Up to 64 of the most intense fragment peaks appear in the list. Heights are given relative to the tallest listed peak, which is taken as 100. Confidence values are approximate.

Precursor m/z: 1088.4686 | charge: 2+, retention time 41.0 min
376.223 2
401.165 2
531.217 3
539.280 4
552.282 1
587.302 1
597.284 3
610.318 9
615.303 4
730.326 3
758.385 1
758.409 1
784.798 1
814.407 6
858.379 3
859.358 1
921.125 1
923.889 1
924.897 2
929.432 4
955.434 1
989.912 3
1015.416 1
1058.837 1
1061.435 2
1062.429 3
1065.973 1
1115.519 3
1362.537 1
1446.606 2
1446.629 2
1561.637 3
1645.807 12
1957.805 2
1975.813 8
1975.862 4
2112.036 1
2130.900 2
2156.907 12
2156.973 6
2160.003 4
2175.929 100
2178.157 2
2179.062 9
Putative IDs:
1) SIEDGLDESDWDGFAYQTK (0.99)
Calculated monoisotopic mass: 2174.9280 Da
Precursor mass error: -2.5 ppm
Backbone bonds with an ion: 11 of 18
Protein's organism: Escherichia coli
Stretches of unproven order: S1-I2, D4-L6, S9-D10, G13-F14, Q17-K19
Peak identities:
376.223 → y3
401.165 → int DGLD
539.280 → y4
587.302 → a6
597.284 → b6-H2O
610.318 → y5
615.303 → b6
730.326 → b7
814.407 → y7
859.358 → b8
923.889 → y16 2+
929.432 → y8
1061.435 → b10
1115.519 → y9
1362.537 → b12
1446.606 → y12
1561.637 → y13
1957.805 → y17-H2O
1975.813 → y17
2175.929 → p

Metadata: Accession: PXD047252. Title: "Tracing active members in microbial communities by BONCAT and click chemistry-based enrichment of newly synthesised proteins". Species listed for the study: Saccharomyces cerevisiae and Escherichia coli str. K-12 substr. W3110. The study develops a workflow to enrich newly synthesised proteins labelled by BONCAT (azidohomoalanine) using click chemistry and streptavidin affinity capture for metaproteomics. It was tested on a mixture of AHA-labelled E. coli shifted from glucose to lactose and unlabelled yeast. It was then applied to a laboratory biogas reactor community shifted from glucose to ethanol. The sample: extract: newly synthesised protein eluate (amino acid-blocked streptavidin beads). Digestion enzyme: trypsin. Instrument | Bruker Daltonics timsTOF series.